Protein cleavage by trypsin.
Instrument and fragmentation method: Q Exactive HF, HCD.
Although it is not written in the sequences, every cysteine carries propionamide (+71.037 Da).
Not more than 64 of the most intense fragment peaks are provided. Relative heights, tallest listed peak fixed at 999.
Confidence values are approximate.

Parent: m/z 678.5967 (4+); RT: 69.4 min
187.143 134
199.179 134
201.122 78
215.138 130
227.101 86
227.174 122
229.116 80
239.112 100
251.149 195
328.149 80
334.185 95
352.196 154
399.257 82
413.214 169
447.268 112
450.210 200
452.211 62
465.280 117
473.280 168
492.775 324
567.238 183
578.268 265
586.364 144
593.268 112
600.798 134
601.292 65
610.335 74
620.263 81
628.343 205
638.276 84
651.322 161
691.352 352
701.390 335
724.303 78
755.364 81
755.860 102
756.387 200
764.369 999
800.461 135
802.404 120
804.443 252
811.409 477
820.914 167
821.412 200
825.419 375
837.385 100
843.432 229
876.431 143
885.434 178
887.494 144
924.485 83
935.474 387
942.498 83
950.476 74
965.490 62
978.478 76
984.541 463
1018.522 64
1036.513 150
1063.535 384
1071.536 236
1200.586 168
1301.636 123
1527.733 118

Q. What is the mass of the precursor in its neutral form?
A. 2710.358 Da, which is the difference m/z − 1.00728 multiplied by 4.

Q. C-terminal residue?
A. That is arginine (R).

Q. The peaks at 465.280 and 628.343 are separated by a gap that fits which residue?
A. A difference of 163.063 is observed; it matches tyrosine (Y), residue mass 163.063.

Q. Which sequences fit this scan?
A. LHTIYQSVELPETHQMLLQTCR
Probability correct: 0.99

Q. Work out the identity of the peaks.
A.
187.143  int(TI-CO)
199.179  int(LL-CO)
201.122  int(VE-CO)
215.138  int(TI)
227.101  int(PE)
227.174  int(LL)
229.116  int(VE)
239.112  int(HT)
251.149  b2
328.149  int(PET)
334.185  b3-H2O
352.196  b3
413.214  b7-H2O++
447.268  b4-H2O
450.210  y3
465.280  b4
578.268  y4
593.268  int(PETHQ)
600.798  y9++
610.335  b5-H2O
628.343  b5
651.322  y10++
691.352  y5
724.303  int(PETHQM)
755.364  y12-H2O++
755.860  y12-NH3++
756.387  b13++
764.369  y12++
804.443  y6
820.914  y13++
821.412  y13++ isotope
825.419  b7-H2O
843.432  b7
876.431  y14-H2O++
885.434  y14++
924.485  b8-H2O
935.474  y7
942.498  b8
978.478  y16++
1063.535  y8
1071.536  b9
1200.586  y9
1301.636  y10
1527.733  y12

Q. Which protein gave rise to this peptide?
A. Short-chain specific acyl-CoA dehydrogenase, mitochondrial (ACADS, P16219), residues 25 to 46.

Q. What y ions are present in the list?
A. y3, y4, y5, y6, y7, y8, y9, y10, y12, y13, y14 and y16.

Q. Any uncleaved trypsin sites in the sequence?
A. Count: 0.

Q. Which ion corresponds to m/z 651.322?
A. You are looking at y10++ at m/z 651.322, which corresponds to the last 10 residues (THQMLLQTCR), charge 2+.